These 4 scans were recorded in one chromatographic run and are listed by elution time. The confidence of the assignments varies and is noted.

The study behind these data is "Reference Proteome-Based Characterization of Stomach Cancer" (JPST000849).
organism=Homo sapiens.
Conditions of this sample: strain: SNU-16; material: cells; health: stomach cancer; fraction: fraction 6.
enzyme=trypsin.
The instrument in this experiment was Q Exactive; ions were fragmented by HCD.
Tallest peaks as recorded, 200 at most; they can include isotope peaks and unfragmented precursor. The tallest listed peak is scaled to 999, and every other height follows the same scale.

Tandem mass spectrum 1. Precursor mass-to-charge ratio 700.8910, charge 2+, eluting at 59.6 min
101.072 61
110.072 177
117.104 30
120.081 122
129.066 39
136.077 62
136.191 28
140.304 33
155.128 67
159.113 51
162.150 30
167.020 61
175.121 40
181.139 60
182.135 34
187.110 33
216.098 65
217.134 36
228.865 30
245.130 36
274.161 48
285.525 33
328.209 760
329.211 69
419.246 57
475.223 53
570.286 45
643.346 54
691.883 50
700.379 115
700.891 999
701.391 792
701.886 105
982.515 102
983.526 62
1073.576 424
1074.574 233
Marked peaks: y1 +R(+6.02) at 181.139; y2 +F at 328.209; y5 +LSD at 643.346; b2 +GA at 129.066; b5 +AGR(+6.02) at 419.246; b11 at 1073.576; a2 at 101.072; parent-H2O++ at 691.883; parent++ at 700.891; imm. F at 120.081; y2 isotope at 329.211; parent++ isotope at 701.391; b11 isotope at 1074.574
Possible sequences: {"GAAGR(+6.02)PLELSDFR(+6.02)": "75%"}

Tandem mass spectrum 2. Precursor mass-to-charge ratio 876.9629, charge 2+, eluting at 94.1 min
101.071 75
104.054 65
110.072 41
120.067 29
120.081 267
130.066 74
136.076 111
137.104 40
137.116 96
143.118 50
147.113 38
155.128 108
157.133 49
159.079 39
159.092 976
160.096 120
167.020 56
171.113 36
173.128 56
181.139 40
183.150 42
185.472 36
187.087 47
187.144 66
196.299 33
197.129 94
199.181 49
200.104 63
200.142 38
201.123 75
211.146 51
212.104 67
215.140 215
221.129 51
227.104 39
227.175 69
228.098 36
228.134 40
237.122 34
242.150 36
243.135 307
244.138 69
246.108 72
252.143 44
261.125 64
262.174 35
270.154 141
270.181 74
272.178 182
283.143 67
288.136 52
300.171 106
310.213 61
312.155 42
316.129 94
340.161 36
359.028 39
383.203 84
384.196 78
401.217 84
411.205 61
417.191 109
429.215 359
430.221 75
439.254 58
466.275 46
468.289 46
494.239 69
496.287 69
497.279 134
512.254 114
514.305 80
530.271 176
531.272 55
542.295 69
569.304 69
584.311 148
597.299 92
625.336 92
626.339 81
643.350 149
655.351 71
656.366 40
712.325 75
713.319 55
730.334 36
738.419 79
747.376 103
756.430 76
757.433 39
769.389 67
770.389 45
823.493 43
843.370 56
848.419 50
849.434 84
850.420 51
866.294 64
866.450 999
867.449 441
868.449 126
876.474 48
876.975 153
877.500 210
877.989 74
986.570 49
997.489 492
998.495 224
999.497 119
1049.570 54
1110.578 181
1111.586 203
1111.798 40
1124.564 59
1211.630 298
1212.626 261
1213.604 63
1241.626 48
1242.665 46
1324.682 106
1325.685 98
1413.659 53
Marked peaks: y1 +K(+8.01) at 155.128; y2 +D at 270.154; y4 +NL at 497.279; y5 +S at 584.311; y6 +A at 655.351; y7 +N at 769.389; y8 +P at 866.450; y9 +M at 997.489; y10 +L at 1110.578; y11 +T at 1211.630; y12 +L at 1324.682; b2 +LE at 243.135; b3 +W at 429.215; b4 +L at 542.295; b5 +T at 643.350; b6 +L at 756.430; y1-H2O at 137.116; y2-H2O at 252.143; y8-H2O at 848.419; y8-NH3 at 849.434; y11-H2O++ at 597.299; y13-NH3++ at 747.376; b3-H2O at 411.205; b5-H2O at 625.336; b6-H2O at 738.419; a2 at 215.140; a3 at 401.217; a4 at 514.305; int PN at 212.104; int NL at 228.134; int WL-CO at 272.178; int PNA at 283.143; int EW-CO at 288.136; int WL at 300.171; int EW at 316.129; imm. M at 104.054; imm. W at 159.092; imm. W isotope at 160.096; b2 isotope at 244.138; b3 isotope at 430.221; b6 isotope at 757.433; y7 isotope at 770.389; y8 isotope at 867.449; y8 2nd isotope at 868.449; y9 isotope at 998.495; y9 2nd isotope at 999.497; y10 isotope at 1111.586; y11 isotope at 1212.626; y12 isotope at 1325.685
Possible sequences: {"LEWLTLMPNASNLDK(+8.01)": "99%"}
Error: +6.0 ppm | Backbone bonds with an ion: 12 of 14 | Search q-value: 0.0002

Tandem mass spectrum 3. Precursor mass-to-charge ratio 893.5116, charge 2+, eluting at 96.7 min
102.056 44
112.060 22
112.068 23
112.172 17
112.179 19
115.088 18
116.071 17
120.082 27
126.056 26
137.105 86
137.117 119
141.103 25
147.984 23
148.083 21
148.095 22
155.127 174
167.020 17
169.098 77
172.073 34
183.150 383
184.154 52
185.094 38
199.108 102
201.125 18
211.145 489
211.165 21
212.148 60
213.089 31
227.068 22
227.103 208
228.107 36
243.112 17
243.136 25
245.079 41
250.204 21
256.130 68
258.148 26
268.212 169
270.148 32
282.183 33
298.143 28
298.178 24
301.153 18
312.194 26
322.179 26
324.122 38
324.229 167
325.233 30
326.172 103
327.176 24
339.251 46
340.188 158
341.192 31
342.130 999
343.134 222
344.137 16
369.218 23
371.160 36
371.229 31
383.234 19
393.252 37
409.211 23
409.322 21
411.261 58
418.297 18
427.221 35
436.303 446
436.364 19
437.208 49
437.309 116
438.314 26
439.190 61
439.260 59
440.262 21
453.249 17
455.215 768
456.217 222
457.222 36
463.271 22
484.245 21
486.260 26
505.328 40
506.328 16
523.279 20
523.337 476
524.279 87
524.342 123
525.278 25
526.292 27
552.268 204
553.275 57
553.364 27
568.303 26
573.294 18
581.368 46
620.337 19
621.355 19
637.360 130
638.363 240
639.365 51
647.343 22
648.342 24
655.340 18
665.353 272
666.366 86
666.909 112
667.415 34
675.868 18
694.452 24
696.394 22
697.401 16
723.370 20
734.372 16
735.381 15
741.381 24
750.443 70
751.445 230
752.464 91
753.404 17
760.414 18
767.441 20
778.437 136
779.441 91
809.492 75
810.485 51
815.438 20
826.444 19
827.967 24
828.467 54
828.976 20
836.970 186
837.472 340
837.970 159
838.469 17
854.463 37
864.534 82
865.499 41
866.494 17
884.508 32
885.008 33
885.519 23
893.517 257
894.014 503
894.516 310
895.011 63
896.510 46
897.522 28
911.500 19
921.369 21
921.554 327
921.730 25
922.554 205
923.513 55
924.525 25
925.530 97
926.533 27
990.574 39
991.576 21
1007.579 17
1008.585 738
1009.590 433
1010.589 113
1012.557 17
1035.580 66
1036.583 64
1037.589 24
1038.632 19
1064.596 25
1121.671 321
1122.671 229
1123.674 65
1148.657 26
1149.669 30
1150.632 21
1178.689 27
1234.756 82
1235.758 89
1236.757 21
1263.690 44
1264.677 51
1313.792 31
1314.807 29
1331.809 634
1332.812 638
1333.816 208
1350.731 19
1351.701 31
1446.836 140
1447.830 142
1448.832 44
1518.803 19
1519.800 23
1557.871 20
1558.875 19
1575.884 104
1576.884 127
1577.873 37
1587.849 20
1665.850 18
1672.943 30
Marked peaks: y1 +K(+8.01) at 155.127; y2 +L at 268.212; y3 +A at 339.251; y4 +P at 436.303; y5 +S at 523.337; y6 +D at 638.363; y7 +L at 751.445; y8 +L at 864.534; y9 +G at 921.554; y10 +S at 1008.585; y11 +L at 1121.671; y12 +L at 1234.756; y13 +P at 1331.809; y14 +D at 1446.836; y15 +E at 1575.884; y16 +P at 1672.943; y16++ at 836.970; b2 +LP at 211.145; b3 +E at 340.188; b4 +D at 455.215; b5 +P at 552.268; b6 +L at 665.353; b7 +L at 778.437; b10 +SGL at 1035.580; b11 +L at 1148.657; b12 +D at 1263.690; b13 +S at 1350.731; b15 +PA at 1518.803; y1-H2O at 137.117; y2-H2O at 250.204; y5-H2O at 505.328; y10-H2O at 990.574; y13-H2O at 1313.792; y15-H2O at 1557.871; y16-H2O++ at 827.967; b3-H2O at 322.179; b4-H2O at 437.208; b6-H2O at 647.343; a2 at 183.150; a3 at 312.194; a4 at 427.221; a6 at 637.360; a7 at 750.443; a10 at 1007.579; parent-H2O++ at 884.508; parent++ at 893.517; int PA-CO at 141.103; int PA at 169.098; int SP at 185.094; int PE-CO at 199.108; int LS at 201.125; int DP at 213.089; int ED-H2O at 227.068; int PE at 227.103; int ED at 245.079; int SPA at 256.130; int LSG at 258.148; int PAL at 282.183; int PED-H2O at 324.122; int PLL at 324.229; int DPL at 326.172; int PED at 342.130; int SPAL at 369.218; int DSPA at 371.160; int LLSG at 371.229; int PLLS at 411.261; int DPLL at 439.260; int PLLSGL at 581.368; imm. E at 102.056; a2 isotope at 184.154; b2 isotope at 212.148; int PE isotope at 228.107; int PLL isotope at 325.233; int DPL isotope at 327.176; b3 isotope at 341.192; int PED isotope at 343.134; int PED 2nd isotope at 344.137; y4 isotope at 437.309; y4 2nd isotope at 438.314; int DPLL isotope at 440.262; b4 isotope at 456.217; b4 2nd isotope at 457.222; y5-H2O isotope at 506.328; y5 isotope at 524.342; b5 isotope at 553.275; y6 isotope at 639.365; b7 isotope at 779.441; y16++ isotope at 837.472; y16++ 2nd isotope at 837.970; y16++ 3rd isotope at 838.469; parent-H2O++ isotope at 885.008; parent++ isotope at 894.014; parent++ 2nd isotope at 894.516; parent++ 3rd isotope at 895.011; y9 isotope at 922.554; y10-H2O isotope at 991.576; y10 isotope at 1009.590; y10 2nd isotope at 1010.589; b10 isotope at 1036.583; b10 2nd isotope at 1037.589; y11 isotope at 1122.671; y11 2nd isotope at 1123.674; b11 isotope at 1149.669; y12 isotope at 1235.758; y12 2nd isotope at 1236.757; y13 isotope at 1332.812; y13 2nd isotope at 1333.816; y14 isotope at 1447.830; y14 2nd isotope at 1448.832; b15 isotope at 1519.800; y15-H2O isotope at 1558.875; y15 isotope at 1576.884
Possible sequences: {"LPEDPLLSGLLDSPALK(+8.01)": "99%"}
Error: +4.0 ppm | Backbone bonds with an ion: 16 of 16 | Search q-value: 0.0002

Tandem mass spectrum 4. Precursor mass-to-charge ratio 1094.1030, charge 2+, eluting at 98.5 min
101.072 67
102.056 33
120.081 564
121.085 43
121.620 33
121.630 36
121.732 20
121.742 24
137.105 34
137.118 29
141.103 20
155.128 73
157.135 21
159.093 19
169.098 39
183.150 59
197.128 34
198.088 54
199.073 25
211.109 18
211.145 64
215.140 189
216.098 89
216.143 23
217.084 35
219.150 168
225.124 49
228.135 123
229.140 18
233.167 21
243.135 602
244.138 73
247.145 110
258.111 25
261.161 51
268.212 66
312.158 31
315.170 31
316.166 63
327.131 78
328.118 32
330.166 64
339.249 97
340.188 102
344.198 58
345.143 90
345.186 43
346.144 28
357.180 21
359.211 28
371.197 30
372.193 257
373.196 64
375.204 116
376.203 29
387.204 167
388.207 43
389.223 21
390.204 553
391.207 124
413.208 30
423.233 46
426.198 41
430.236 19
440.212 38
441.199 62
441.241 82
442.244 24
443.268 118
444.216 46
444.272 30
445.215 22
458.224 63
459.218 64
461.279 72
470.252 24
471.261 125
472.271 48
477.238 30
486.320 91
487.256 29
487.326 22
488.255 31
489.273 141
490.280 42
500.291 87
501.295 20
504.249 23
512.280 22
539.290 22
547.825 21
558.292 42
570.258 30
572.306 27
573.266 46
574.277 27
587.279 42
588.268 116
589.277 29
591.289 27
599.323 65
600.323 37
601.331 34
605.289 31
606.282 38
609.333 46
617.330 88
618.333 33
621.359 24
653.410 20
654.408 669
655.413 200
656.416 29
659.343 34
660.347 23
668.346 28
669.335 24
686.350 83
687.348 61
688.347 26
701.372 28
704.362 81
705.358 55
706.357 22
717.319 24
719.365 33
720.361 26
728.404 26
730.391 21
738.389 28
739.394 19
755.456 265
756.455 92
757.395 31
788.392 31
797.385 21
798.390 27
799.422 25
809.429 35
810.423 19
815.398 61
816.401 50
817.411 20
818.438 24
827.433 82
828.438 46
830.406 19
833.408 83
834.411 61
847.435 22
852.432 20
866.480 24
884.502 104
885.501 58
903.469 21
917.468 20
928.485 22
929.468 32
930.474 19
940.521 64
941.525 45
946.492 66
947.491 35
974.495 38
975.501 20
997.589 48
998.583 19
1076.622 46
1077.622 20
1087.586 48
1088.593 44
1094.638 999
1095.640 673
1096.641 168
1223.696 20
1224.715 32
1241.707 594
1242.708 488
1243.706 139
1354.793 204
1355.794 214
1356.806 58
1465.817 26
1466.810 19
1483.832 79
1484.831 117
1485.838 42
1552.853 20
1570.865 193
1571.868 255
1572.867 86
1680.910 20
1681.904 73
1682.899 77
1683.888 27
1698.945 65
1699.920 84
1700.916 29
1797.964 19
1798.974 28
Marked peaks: y1 +K(+8.01) at 155.128; y2 +I at 268.212; y3 +A at 339.249; y4 +F at 486.320; y6 +PA at 654.408; y7 +T at 755.456; y8 +E at 884.502; y9 +L at 997.589; y10++ +P at 547.825; y11 +F at 1241.707; y11++ at 621.359; y12 +I at 1354.793; y13 +E at 1483.832; y14 +S at 1570.865; b2 +EL at 243.135; b3 +F at 390.204; b4 +V at 489.273; b5 +Q at 617.330; b6 +S at 704.362; b7 +E at 833.408; b8 +I at 946.492; y1-H2O at 137.118; y10-H2O at 1076.622; y11-H2O at 1223.696; y13-H2O at 1465.817; y14-H2O at 1552.853; y15-H2O at 1680.910; y15-NH3 at 1681.904; b2-H2O at 225.124; b3-H2O at 372.193; b4-H2O at 471.261; b5-H2O at 599.323; b6-H2O at 686.350; b7-H2O at 815.398; b8-H2O at 928.485; b8-NH3 at 929.468; a1 at 102.056; a2 at 215.140; a4 at 461.279; int PA-CO at 141.103; int PA at 169.098; int PL-CO at 183.150; int QS-H2O at 198.088; int SE-H2O at 199.073; int PL at 211.145; int QS at 216.098; int SE at 217.084; int FV-CO at 219.150; int VQ at 228.135; int LF-CO at 233.167; int FV at 247.145; int LF at 261.161; int SEI-H2O at 312.158; int VQS at 315.170; int PAF at 316.166; int QSE-H2O at 327.131; int SEI at 330.166; int PLE at 340.188; int QSE at 345.143; int FVQ at 375.204; int PAFA at 387.204; int QSEI at 458.224; int SEIF at 477.238; int EIFP at 487.256; int PAFAI at 500.291; imm. Q at 101.072; imm. F at 120.081; imm. F isotope at 121.085; a2 isotope at 216.143; int VQ isotope at 229.140; b2 isotope at 244.138; int QSE isotope at 346.144; b3-H2O isotope at 373.196; int PAFA isotope at 388.207; b3 isotope at 391.207; y4 isotope at 487.326; b4 isotope at 490.280; int PAFAI isotope at 501.295; b5-H2O isotope at 600.323; b5 isotope at 618.333; y6 isotope at 655.413; y6 2nd isotope at 656.416; b6-H2O isotope at 687.348; b6-H2O 2nd isotope at 688.347; y7 isotope at 756.455; b7-H2O isotope at 816.401; b7-H2O 2nd isotope at 817.411; b7 isotope at 834.411; y8 isotope at 885.501; b8-NH3 isotope at 930.474; b8 isotope at 947.491; y10-H2O isotope at 1077.622; y11 isotope at 1242.708; y11 2nd isotope at 1243.706; y12 isotope at 1355.794; y12 2nd isotope at 1356.806; y13-H2O isotope at 1466.810; y13 isotope at 1484.831; y13 2nd isotope at 1485.838; y14 isotope at 1571.868; y14 2nd isotope at 1572.867; y15-NH3 isotope at 1682.899
Possible sequences: {"ELFVQSEIFPLETPAFAIK(+8.01)": "99%"}
Error: +7.3 ppm | Backbone bonds with an ion: 16 of 18 | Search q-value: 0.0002